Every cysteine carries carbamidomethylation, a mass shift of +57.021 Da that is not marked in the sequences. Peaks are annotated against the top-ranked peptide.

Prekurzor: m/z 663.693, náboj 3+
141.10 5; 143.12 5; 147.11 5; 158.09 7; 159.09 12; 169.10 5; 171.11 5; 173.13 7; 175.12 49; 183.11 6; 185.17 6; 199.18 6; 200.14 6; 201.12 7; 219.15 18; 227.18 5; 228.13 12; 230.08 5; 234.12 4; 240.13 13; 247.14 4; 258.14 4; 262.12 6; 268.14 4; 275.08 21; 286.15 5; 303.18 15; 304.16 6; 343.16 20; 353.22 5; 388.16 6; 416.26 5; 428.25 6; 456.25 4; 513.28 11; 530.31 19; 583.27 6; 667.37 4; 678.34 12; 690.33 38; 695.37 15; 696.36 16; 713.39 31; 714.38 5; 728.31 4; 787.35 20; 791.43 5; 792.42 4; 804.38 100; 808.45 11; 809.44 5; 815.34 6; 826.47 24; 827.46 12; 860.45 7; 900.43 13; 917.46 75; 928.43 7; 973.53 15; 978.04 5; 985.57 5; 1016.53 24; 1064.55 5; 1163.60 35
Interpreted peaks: 175.12: y1, 303.18: y2, 416.26: y3, 530.31: y4, 690.33: y5, 804.38: y6, 917.46: y7, 1016.53: y8, 1163.60: y9, 258.14: b2, 713.39: b6, 826.47: b7, 973.53: b8, 158.09: y1-NH3, 286.15: y2-NH3, 513.28: y4-NH3, 787.35: y6-NH3, 900.43: y7-NH3, 240.13: b2-H2O, 353.22: b3-H2O, 583.27: b5-NH3, 695.37: b6-H2O, 696.36: b6-NH3, 808.45: b7-H2O, 809.44: b7-NH3, 199.18: int LI-CO, 200.14: int NL-CO, 219.15: int FV-CO, 227.18: int LI, 228.13: int NL, 230.08: int DN, 247.14: int FV, 275.08: int NC, 343.16: int LDN, 388.16: int INC, 456.25: int LDNL
Possible sequences:
1) EKLDNLIFVINCNLQR | 99%
Modified residues: only the fixed ones; Monoisotopic mass: 1988.0513 Da; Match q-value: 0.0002; Source protein: Pyruvate dehydrogenase E1 component (aceE, N0BAX4); Observed mass: 1988.057 Da

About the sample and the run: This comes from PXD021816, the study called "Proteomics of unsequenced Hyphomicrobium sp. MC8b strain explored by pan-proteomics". Sample species: Hyphomicrobium sp. MC8b. Recorded for this sample: strain: MC8b; material: cells; medium: mineral minimal medium; time: exponential phase; genome: PRJEB40967. The protein sample was treated with trypsin for digestion. The instrument used was Q Exactive HF.